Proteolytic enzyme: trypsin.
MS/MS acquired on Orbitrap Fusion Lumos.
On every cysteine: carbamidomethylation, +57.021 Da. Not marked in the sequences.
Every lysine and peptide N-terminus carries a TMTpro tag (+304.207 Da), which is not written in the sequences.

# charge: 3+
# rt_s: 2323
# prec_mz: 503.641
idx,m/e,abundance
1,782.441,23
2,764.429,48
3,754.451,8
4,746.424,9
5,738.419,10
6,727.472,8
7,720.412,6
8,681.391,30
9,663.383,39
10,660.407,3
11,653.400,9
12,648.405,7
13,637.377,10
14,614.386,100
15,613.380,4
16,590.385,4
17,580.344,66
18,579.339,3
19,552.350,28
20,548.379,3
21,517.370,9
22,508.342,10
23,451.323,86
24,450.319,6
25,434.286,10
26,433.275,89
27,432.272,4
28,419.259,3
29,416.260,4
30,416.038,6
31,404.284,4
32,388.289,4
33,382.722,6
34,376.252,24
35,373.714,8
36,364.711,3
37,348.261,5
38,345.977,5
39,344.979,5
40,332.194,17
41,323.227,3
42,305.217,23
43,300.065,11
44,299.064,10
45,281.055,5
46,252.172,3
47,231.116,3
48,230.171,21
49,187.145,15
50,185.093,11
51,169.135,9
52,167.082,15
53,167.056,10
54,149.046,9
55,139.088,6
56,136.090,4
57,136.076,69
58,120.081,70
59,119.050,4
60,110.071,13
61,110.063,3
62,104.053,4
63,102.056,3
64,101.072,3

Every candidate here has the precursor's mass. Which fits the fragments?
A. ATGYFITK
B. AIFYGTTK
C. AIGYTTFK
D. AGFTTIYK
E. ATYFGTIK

AGFTTIYK, option D. The matched b and y ions number 2 for A, 2 for B, 2 for C, 8 for D and 2 for E.

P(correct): 99%
Identified fragments: {"120.081": "Imm-F", "136.076": "Imm-Y", "305.217": "tag ion", "348.261": "a1", "376.252": "b1", "433.275": "b2", "451.323": "y1", "552.350": "a3", "580.344": "b3", "614.386": "y2", "653.400": "a4", "663.383": "b4-18", "681.391": "b4", "727.472": "y3", "754.451": "a5", "764.429": "b5-18", "782.441": "b5"}